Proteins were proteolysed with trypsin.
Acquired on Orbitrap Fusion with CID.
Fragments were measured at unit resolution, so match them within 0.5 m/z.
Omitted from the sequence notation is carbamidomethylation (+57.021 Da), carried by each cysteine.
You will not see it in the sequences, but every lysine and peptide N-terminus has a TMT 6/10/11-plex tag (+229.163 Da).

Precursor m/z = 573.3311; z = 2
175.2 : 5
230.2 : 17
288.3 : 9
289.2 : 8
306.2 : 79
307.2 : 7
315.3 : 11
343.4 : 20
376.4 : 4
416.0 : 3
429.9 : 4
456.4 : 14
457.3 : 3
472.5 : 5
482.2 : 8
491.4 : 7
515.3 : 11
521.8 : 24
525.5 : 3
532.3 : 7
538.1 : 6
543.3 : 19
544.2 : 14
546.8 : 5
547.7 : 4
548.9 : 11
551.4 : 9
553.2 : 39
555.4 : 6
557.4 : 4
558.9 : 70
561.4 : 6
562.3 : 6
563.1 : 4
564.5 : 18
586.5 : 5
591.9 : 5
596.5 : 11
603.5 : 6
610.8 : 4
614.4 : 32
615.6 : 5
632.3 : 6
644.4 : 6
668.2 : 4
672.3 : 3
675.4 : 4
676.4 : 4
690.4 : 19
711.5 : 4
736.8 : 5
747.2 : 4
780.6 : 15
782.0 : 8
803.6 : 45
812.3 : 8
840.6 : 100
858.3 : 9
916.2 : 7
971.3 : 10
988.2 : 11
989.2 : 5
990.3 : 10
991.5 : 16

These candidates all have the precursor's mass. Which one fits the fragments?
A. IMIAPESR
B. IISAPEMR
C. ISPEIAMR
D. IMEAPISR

Answer: B (IISAPEMR).

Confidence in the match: 0.99
Ions assigned:
ion	m/z
y1	175.2
y2-H2O	288.3
y2	306.2
a1	315.3
b1	343.4
b2	456.4
b2 iso1	457.3
y4-NH3 or a3	515.3
b3-H2O	525.5
y4	532.3
precursor-H2O 2+	564.5
b4-H2O	596.5
y5	603.5
b4	614.4
b4 iso1	615.6
y6-H2O	672.3
y6	690.4
b5	711.5
y7	803.6
b6	840.6